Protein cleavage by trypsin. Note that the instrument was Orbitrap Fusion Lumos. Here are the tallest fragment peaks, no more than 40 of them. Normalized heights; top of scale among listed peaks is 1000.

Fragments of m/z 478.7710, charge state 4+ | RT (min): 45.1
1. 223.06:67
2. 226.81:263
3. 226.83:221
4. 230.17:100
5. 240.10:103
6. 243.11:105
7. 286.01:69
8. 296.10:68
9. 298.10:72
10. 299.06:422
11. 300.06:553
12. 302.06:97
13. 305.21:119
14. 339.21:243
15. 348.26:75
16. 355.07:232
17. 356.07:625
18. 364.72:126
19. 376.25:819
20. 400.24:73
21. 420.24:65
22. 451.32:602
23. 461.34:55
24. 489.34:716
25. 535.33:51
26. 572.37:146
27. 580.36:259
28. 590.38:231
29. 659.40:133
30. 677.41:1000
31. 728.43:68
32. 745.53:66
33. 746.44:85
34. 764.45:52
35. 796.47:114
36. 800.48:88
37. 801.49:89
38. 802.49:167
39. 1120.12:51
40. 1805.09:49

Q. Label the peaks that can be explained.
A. 451.32 [y1 +K[TMTpro]] | 580.36 [y2 +E] | 339.21 [y3(2+) +P] | 376.25 [b1 +[TMTpro]-A] | 489.34 [b2 +I] | 590.38 [b3 +T] | 677.41 [b4 +S] | 764.45 [b5 +S] | 572.37 [b3-H2O] | 659.40 [b4-H2O] | 746.44 [b5-H2O] | 348.26 [a1] | 461.34 [a2] | 243.11 [internal-NQ] | 305.21 [cleaved tag]

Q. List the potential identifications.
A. [TMTpro]-AITSSAGNQTPEK[TMTpro]
Confidence in the match: 99%